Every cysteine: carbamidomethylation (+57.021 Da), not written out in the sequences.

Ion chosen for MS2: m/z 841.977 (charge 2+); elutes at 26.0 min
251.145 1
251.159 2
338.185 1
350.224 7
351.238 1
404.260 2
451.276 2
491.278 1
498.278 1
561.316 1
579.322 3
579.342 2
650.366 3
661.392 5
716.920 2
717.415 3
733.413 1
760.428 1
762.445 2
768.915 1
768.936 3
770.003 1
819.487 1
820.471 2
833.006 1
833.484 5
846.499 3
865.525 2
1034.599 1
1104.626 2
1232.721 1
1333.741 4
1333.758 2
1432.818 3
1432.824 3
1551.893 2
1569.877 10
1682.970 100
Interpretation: IHVTQATLGTGLSKEK
Estimated confidence: high
Modified residues: none | Molecular formula: C73H127N21O24 | Calculated mass: 1681.9363 Da | Matched intensity: 31% | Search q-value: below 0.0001 | Precursor neutral mass: 1681.939 Da | Order taken from the database: T7-G9, G11-L12, K14-E15
Assigned peaks:
mz,ion
404.26,y3
491.28,y4
661.39,y6
762.45,y7
1104.63,y11
1333.74,y13
1432.82,y14
716.92,y14^2+
1569.88,y15
350.22,b3
451.28,b4
579.32,b5
650.37,b6
768.92,b15^2+
561.32,b5-H2O
733.41,b7-H2O
846.50,b8-H2O
760.43,b15-NH3^2+
833.48,parent-NH3^2+
338.19,internal HVT

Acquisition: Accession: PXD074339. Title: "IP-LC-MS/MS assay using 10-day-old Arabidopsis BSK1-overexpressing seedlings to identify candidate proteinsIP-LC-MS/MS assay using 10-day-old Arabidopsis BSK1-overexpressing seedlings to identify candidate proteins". The biological material was derived from Arabidopsis thaliana. Peptides were produced with trypsin as the protease. Fragment spectra were generated by CID and measured on timsTOF Pro.